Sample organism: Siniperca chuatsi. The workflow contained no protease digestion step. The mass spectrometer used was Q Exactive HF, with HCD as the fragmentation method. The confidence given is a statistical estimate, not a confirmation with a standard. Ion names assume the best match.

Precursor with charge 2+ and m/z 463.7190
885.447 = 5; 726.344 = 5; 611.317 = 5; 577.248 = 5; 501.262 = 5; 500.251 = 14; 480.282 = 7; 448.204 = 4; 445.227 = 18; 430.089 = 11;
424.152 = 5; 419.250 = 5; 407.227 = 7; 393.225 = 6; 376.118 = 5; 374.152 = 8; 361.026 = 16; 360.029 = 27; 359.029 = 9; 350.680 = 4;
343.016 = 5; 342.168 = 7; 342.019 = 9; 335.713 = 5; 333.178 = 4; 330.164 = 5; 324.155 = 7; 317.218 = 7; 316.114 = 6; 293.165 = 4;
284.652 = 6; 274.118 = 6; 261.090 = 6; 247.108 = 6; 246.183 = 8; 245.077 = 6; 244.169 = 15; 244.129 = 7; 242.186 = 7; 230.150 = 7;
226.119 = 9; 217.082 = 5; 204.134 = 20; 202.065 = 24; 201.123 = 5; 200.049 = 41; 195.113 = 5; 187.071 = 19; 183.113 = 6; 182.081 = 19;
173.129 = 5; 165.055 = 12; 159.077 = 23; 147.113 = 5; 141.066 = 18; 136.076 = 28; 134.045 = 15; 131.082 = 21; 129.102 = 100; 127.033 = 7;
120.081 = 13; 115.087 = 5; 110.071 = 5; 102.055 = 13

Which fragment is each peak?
{"136.076": "Imm-Y", "159.077": "a2", "204.134": "y2", "187.071": "b2", "102.055": "Imm-E", "317.218": "y3", "480.282": "y4", "316.114": "b3", "611.317": "y5"}

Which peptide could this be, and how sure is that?
ADEMYLKG, probability 0.99

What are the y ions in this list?
y2, y3, y4 and y5.

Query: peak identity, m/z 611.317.
The peak at m/z 611.317 comes from y5, that is, the last 5 residues (MYLKG), charge 1+.